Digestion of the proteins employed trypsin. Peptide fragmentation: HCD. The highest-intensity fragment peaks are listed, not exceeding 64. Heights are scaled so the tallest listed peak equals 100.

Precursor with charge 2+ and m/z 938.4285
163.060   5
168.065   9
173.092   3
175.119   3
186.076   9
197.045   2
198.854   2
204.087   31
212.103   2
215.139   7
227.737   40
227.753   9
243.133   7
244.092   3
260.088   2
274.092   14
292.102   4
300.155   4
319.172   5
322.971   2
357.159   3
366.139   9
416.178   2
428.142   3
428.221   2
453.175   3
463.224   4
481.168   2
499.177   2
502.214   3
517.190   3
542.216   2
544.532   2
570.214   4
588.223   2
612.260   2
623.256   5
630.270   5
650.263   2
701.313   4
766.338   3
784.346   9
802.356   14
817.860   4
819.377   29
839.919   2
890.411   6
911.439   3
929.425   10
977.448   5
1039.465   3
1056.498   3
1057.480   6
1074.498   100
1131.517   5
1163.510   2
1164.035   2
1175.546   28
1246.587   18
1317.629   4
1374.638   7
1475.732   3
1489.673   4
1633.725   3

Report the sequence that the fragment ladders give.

The precursor's neutral mass is 1874.842 Da, given m/z 938.4285 and charge 2+.

With water plus a proton (19.018) as the starting point, the y ladder from the C-terminus reads:
y1 175.119: +156.101 = R
y3 319.172: +144.053 = a gap consistent with G + S
y5 463.224: +144.052 = a gap consistent with G + S
y6 623.256: +160.032 = C(+57.02)
y8 819.377: +196.121 = a gap consistent with P + V
y9 890.411: +71.034 = A
y10 977.448: +87.037 = S
y11 1074.498: +97.050 = P
y12 1175.546: +101.048 = T
y13 1246.587: +71.041 = A
y14 1317.629: +71.042 = A
y15 1374.638: +57.009 = G
y16 1489.673: +115.035 = tentatively D
y18 1633.725: +144.052 = a gap consistent with G + S
MH+ - last y ion: 242.12 = a gap consistent with E + L/I, or K + N

b fragments, read from the N-terminus, starting with one proton (1.007):
b2 243.133: +242.126 = a gap consistent with E + L/I, or K + N
b3 300.155: +57.022 = G
b5 502.214: +202.059 = a gap consistent with A + M, or D + S
b? 630.270: +128.056 = a gap consistent with Q, or A + G
b? 701.313: +71.043 = A
b? 802.356: +101.043 = T
b? 1057.480: +255.124 = a gap that this step does not resolve

From b 300.155, y 1489.673 and the neutral mass: 87.03 = S

Partial sequence: {242.126}GS{115.035}GAATPSA{196.121}C(cam){144.052}{144.053}R.

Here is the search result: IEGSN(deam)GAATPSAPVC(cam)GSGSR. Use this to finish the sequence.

Gap 242.126 -> IE (242.127)
Gap 115.035 -> N(deam) (115.027)
Gap 196.121 -> PV (196.121)
Gap 144.052 -> GS (144.053)
Gap 144.053 -> GS (144.053)
Calculated mass 1874.843 Da; observed 1874.842 Da.

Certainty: confident, 99%
Fragment assignments:
173.092,internal AT
175.119,y1
215.139,a2
243.133,b2
244.092,internal N(deam)GA
260.088,internal GSN(deam)
300.155,b3
319.172,y3
357.159,internal PVC(cam)
463.224,y5
502.214,b5
612.260,b7-H2O
623.256,y6
630.270,b7
701.313,b8
784.346,b9-H2O
802.356,b9
819.377,y8
890.411,y9
929.425,p-H2O(2+)
977.448,y10
1039.465,b12-H2O
1056.498,y11-H2O
1057.480,b12
1074.498,y11
1175.546,y12
1246.587,y13
1317.629,y14
1374.638,y15
1489.673,y16
1633.725,y18